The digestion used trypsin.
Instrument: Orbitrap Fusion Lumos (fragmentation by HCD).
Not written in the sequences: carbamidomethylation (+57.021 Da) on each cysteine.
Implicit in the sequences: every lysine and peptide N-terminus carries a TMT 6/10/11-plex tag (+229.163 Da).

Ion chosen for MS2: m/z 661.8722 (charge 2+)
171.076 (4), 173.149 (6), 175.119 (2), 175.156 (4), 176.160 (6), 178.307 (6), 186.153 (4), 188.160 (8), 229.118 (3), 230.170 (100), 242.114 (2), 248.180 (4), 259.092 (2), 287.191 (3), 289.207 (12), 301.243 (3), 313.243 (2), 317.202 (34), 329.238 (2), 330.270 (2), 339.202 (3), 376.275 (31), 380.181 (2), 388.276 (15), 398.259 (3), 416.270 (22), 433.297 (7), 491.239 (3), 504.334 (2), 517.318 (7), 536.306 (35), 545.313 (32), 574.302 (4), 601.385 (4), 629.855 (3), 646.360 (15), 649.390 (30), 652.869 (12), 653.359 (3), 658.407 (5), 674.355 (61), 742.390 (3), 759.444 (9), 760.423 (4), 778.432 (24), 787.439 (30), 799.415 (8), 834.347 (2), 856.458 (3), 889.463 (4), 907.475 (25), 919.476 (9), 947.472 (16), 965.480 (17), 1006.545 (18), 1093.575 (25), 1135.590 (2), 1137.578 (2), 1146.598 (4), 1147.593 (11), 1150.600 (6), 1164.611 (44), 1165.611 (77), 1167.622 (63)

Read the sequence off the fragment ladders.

With a charge of 2+, the precursor at m/z 661.8722 amounts to 1321.730 Da as a neutral molecule.

We read the y series from the C-terminus, starting from water plus a proton (19.018):
y1 376.275: +357.257 = K(+229.16)
y2 536.306: +160.031 = C(+57.02)
y3 649.390: +113.084 = L/I
y4 778.432: +129.042 = E
y5 907.475: +129.043 = E
y6 1006.545: +99.070 = V
Last y -> MH+ (whole peptide): 316.19 = S with the terminal +229.16

Series: b; read from: N-terminus; start: a proton (1.007):
b1 317.202: +316.195 = S with the terminal +229.16
b2 416.270: +99.068 = V
b3 545.313: +129.043 = E
b4 674.355: +129.042 = E
b5 787.439: +113.084 = L/I
b6 947.472: +160.033 = C(+57.02)
Final b -> MH+ less water: 357.25 = K(+229.16)

For the matched peptide, SVEELCK, the calculated mass is 1321.732 Da. The mass differences alone cannot distinguish L from I.

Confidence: secure, 99%
Fragment ions: 229.118 -> internal-VE, 230.170 -> intact tag, 259.092 -> internal-EE, 289.207 -> a1, 317.202 -> b1, 376.275 -> y1, 388.276 -> a2, 398.259 -> b2-H2O, 416.270 -> b2, 517.318 -> a3, 536.306 -> y2, 545.313 -> b3, 646.360 -> a4, 649.390 -> y3, 652.869 -> parent-H2O^2, 653.359 -> parent-NH3^2, 674.355 -> b4, 759.444 -> a5, 760.423 -> y4-H2O, 778.432 -> y4, 787.439 -> b5, 889.463 -> y5-H2O, 907.475 -> y5, 919.476 -> a6, 947.472 -> b6, 1006.545 -> y6